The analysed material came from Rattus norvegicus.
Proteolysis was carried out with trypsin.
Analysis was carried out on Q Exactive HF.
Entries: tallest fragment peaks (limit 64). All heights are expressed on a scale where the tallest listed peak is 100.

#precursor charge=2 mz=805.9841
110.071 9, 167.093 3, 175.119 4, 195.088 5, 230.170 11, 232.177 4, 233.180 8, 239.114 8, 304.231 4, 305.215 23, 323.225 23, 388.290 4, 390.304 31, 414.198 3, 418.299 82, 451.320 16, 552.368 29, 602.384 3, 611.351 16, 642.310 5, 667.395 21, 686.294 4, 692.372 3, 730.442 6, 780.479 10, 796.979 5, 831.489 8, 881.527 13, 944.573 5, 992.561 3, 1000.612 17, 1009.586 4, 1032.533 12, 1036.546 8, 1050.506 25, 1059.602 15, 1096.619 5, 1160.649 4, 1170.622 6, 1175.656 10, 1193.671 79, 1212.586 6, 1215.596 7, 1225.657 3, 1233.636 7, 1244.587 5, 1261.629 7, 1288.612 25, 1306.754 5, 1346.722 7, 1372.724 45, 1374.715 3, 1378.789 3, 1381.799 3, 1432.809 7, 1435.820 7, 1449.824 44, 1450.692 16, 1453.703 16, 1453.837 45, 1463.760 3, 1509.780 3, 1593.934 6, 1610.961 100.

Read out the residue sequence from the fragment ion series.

The precursor at m/z 805.9841 with charge 2+ has a neutral mass of 1609.954 Da.

Take water plus a proton (19.018) as the start and read the y series from the C-terminus:
y1 451.320: +432.302 = K(+304.21)
y2 552.368: +101.048 = T
y3 667.395: +115.027 = D
y4 780.479: +113.084 = L/I
y5 881.527: +101.048 = T
y6 1009.586: +128.059 = Q
y7 1096.619: +87.033 = S
y8 1193.671: +97.052 = P
Subtract the last y ion from the whole peptide (MH+): 417.29 = L/I with the terminal +304.21

b series, reading in from the N-terminus, initial value a proton (1.007):
b1 418.299: +417.292 = L/I with the terminal +304.21
b3 602.384: +184.085 = a gap consistent with P + S
b4 730.442: +128.058 = Q
b5 831.489: +101.047 = T
b6 944.573: +113.084 = L/I
b7 1059.602: +115.029 = D
b8 1160.649: +101.047 = T
Difference between MH+ less water and the last b ion: 432.30 = K(+304.21)

The peptide matched here is [+304.2071]-LPSQTIDTK[+304.2071]; its mass is calculated as 1609.954 Da. The steps do not tell L from I, so the letters chosen there are not shown by the ladders.

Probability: 99%
Peaks accounted for:
305.215 → tag ion
390.304 → a1
414.198 → internal PSQT
418.299 → b1
451.320 → y1
552.368 → y2
602.384 → b3
642.310 → internal PSQTID
667.395 → y3
730.442 → b4
780.479 → y4
796.979 → precursor-H2O^2
831.489 → b5
881.527 → y5
944.573 → b6
992.561 → y6-NH3
1009.586 → y6
1059.602 → b7
1096.619 → y7
1160.649 → b8
1175.656 → y8-H2O
1193.671 → y8
1610.961 → precursor